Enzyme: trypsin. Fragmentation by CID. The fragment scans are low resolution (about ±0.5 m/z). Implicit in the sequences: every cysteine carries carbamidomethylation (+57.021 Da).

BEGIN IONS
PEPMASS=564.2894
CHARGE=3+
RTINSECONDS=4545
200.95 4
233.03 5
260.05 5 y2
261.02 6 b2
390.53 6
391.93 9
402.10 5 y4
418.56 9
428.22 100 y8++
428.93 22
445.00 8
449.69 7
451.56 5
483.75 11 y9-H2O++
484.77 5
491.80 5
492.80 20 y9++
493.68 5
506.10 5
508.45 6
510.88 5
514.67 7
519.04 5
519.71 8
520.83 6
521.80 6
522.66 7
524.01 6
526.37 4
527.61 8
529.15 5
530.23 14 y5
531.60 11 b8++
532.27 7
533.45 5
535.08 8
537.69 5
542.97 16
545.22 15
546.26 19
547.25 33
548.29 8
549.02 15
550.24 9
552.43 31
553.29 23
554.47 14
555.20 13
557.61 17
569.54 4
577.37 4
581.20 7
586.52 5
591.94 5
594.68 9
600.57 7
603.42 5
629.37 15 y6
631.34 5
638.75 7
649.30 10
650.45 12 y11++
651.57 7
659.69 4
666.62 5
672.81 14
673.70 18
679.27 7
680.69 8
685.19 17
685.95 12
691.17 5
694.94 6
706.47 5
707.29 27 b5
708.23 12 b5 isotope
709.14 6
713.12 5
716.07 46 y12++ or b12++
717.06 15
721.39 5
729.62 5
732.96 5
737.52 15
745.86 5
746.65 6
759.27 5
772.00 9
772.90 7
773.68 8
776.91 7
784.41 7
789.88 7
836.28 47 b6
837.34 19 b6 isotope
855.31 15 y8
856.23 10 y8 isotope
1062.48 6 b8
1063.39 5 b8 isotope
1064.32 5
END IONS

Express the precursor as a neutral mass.
1689.846 Da [(m/z − 1.00728) × 3].

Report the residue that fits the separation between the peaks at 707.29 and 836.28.
Peak-to-peak difference 128.99; matches glutamate (E), residue mass 129.04.

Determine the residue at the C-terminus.
Lysine (K)

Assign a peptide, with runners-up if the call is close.
LFMWEEPEVQAALK [high]

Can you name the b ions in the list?
b2, b5, b6 and b8.